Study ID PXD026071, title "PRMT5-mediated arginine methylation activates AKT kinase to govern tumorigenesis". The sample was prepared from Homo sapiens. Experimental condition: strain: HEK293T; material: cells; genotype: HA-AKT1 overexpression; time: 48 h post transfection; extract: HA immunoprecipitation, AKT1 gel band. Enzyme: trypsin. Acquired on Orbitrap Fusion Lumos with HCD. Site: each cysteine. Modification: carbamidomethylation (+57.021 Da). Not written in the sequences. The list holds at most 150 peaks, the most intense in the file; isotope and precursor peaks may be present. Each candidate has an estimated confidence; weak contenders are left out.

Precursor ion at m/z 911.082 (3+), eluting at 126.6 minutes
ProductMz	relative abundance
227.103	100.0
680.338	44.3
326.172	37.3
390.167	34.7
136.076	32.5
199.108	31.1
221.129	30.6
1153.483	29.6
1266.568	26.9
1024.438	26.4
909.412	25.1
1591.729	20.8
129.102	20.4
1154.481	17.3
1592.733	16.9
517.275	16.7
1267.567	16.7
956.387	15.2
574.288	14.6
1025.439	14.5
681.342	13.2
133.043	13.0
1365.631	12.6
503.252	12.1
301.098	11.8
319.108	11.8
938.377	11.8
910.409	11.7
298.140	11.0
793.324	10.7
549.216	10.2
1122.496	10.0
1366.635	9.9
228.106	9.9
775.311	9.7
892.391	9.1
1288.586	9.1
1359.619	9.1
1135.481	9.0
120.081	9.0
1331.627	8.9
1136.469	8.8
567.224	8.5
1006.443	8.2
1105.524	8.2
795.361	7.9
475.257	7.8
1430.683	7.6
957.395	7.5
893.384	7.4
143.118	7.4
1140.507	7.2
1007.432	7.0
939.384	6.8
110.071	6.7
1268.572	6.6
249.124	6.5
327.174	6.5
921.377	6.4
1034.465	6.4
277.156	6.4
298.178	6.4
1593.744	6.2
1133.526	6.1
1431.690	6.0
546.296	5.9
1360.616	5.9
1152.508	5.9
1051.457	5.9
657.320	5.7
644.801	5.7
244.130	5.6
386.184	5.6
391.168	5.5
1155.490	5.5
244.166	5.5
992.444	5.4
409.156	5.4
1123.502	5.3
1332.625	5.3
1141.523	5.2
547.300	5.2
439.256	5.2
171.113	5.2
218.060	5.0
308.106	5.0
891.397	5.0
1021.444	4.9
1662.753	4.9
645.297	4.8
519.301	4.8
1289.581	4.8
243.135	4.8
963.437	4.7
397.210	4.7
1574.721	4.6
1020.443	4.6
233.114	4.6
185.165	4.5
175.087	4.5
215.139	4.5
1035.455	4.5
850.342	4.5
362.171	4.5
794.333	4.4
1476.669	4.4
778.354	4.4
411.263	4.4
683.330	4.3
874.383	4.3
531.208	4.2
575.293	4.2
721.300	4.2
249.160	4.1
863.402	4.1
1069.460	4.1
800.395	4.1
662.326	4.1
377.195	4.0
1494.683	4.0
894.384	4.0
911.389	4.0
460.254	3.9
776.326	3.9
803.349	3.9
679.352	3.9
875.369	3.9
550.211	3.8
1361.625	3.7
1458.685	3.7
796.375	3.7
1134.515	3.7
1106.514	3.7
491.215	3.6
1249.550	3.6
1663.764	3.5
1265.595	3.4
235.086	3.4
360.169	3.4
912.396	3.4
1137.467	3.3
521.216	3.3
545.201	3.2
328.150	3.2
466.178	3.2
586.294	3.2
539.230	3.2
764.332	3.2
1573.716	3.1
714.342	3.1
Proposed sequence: TFCGTPEYLAPEVLEDNDYGRAVD, very high
Mods: only the fixed ones | Backbone bonds with an ion: 19 of 23 | Order taken from the database: T1-F2, P6-E7, R21-A22, V23-D24
Peaks accounted for: 120.081 is imm(F), 133.043 is imm(C(cam)), 136.076 is imm(Y), 143.118 is internal AV-CO, 171.113 is internal AV, 199.108 is internal TP, 215.139 is internal LE-CO, 218.060 is internal CG, 221.129 is a2, 227.103 is internal PE, 228.106 is internal PE isotope, 233.114 is y2, 243.135 is internal LE, 249.124 is b2, 249.160 is internal YL-CO, 277.156 is internal YL, 298.140 is internal APE, 301.098 is internal CGT-H2O, 308.106 is internal FC, 319.108 is internal CGT, 326.172 is internal PEV, 327.174 is internal PEV isotope, 328.150 is internal TPE, 377.195 is internal YGR, 390.167 is internal PEY, 391.168 is internal PEY isotope, 397.210 is internal APEV, 409.156 is b3, 439.256 is internal PEVL, 460.254 is y4, 466.178 is b4, 491.215 is internal TPEY, 503.252 is internal PEYL, 517.275 is y5, 539.230 is a5, 549.216 is b5-H2O, 567.224 is b5, 574.288 is internal PEYLA, 575.293 is internal PEYLA isotope, 662.326 is y6-H2O, 680.338 is y6, 681.342 is y6 isotope, 683.330 is y12^2+, 775.311 is b7-H2O, 793.324 is b7, 794.333 is b7 isotope, 795.361 is y7, 796.375 is y14^2+, 891.397 is y8-H2O, 892.391 is y8-NH3, 909.412 is y8, 910.409 is y8 isotope, 938.377 is b8-H2O, 939.384 is b8-H2O isotope, 956.387 is b8, 957.395 is b8 isotope, 1024.438 is y9, 1025.439 is y9 isotope, 1051.457 is b9-H2O, 1069.460 is b9, 1122.496 is b10-H2O, 1123.502 is b10-H2O isotope, 1133.526 is y20^2+, 1135.481 is y10-H2O, 1136.469 is y10-NH3, 1137.467 is y10-NH3 isotope, 1140.507 is b10, 1153.483 is y10, 1154.481 is y10 isotope, 1155.490 is y10 2nd isotope, 1249.550 is y11-NH3, 1266.568 is y11, 1267.567 is y11 isotope, 1268.572 is y11 2nd isotope, 1365.631 is y12, 1366.635 is y12 isotope, 1476.669 is y13-H2O, 1494.683 is y13, 1573.716 is y14-H2O, 1574.721 is y14-NH3, 1591.729 is y14, 1592.733 is y14 isotope, 1593.744 is y14 2nd isotope, 1662.753 is y15, 1663.764 is y15 isotope